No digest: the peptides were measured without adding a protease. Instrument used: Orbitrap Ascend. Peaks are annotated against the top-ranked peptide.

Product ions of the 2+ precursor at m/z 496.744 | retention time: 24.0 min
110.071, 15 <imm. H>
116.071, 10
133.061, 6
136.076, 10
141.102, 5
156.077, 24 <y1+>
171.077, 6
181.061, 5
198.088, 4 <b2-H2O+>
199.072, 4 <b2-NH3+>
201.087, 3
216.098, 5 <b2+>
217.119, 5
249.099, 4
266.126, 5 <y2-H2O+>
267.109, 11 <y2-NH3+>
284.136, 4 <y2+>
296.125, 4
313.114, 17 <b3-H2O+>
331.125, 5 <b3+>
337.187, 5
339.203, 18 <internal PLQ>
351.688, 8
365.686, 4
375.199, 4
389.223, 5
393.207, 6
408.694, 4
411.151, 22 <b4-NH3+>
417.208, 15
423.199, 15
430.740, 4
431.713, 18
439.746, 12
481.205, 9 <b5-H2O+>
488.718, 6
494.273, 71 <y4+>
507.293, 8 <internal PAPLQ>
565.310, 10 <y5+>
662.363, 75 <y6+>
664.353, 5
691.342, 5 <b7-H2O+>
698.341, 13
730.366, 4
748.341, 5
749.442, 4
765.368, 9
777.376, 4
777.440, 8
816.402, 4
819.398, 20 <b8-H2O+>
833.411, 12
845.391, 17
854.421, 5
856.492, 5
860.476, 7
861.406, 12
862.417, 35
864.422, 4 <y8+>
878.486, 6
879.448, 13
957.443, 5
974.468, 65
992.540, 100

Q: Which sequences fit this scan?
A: QSDPAPLQH
ID confidence: 0.99